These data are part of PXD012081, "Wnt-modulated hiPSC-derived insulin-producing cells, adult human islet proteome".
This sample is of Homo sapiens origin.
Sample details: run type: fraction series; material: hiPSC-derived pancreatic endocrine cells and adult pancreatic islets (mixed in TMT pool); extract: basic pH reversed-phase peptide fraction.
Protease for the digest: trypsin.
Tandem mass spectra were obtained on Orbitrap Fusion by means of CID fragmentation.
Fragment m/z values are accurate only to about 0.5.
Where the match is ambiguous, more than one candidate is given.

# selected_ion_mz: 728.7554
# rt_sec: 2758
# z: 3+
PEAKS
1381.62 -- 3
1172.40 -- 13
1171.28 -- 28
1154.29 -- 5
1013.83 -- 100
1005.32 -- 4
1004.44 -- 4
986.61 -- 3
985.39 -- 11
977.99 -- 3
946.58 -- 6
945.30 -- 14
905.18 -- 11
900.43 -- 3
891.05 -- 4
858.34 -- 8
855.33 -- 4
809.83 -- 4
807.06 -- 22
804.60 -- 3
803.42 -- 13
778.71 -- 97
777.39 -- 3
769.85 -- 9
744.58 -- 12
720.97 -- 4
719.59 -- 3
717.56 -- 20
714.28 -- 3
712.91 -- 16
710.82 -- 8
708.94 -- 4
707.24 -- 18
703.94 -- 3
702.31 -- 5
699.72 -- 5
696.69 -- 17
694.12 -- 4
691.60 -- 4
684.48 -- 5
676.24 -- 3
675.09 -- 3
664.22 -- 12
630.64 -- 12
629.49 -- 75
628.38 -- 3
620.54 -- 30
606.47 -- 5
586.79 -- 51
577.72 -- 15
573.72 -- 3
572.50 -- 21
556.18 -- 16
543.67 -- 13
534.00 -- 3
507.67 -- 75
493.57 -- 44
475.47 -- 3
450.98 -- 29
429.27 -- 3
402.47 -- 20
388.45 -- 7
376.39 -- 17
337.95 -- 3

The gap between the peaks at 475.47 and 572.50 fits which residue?
The distance between the peaks is 97.03, which fits the residue mass of proline (P), 97.05.

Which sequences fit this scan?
{"(tmt)-K(tmt)SEPIPESNDGPVK(tmt)": "secure"}

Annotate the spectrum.
- y1, 376.39
- y2, 475.47
- y3, 572.50
- y4, 629.49
- y5, 744.58
- y9++, 586.79
- y11++, 691.60
- b2++, 337.95
- b3, 803.42
- b3++, 402.47
- b4++, 450.98
- b5, 1013.83
- b5++, 507.67
- b6++, 556.18
- b7++, 620.54
- b8++, 664.22
- b9++, 720.97
- b10++, 778.71
- b11++, 807.06
- b13++, 905.18
- y9-H2O++ or y9-NH3++, 577.72
- b10-H2O++ or b10-NH3++, 769.85
- y4 isotope, 630.64
- b3 isotope, 804.60

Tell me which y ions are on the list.
y1, y2, y3, y4, y5, y9 and y11.

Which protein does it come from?
Protein disulfide-isomerase A3 (PDIA3, P30101), residues 366 to 379.

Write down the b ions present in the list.
b2, b3, b4, b5, b6, b7, b8, b9, b10, b11 and b13.